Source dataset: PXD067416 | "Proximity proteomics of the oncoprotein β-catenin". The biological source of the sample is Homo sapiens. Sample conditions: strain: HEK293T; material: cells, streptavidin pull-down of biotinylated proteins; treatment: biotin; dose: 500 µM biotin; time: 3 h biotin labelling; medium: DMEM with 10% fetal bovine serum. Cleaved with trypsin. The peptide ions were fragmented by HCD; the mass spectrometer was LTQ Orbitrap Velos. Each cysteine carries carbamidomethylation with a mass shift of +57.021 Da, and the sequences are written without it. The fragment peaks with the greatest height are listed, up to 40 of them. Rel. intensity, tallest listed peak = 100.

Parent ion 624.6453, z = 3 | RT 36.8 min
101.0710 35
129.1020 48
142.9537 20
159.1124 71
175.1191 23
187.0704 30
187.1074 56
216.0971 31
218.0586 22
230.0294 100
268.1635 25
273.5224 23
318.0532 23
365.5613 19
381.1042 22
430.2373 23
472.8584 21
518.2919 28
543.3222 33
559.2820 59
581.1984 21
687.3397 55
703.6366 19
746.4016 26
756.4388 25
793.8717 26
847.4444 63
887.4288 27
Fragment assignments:
m/z 175.1191: y(1)
m/z 430.2373: y(4)
m/z 559.2820: y(5)
m/z 687.3397: y(6)
m/z 793.8717: y(16)^2
m/z 187.1074: b(2)
m/z 268.1635: b(3)-H2O
m/z 159.1124: a(2)
m/z 101.0710: immonium Q
Likeliest peptide: VSVDAGRGGGESLQEASPR (prob. 0.90)
Mods: none
Theoretical neutral mass: 1870.9133 Da
Precursor error: +0.4 ppm
Intensity explained: 38%
Cleavages seen: 6 of 18
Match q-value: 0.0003
Source protein: Isoform 5 of RNA-binding protein 10 (RBM10, P98175-5)
Protein positions: 14-32
Precursor neutral mass: 1870.914 Da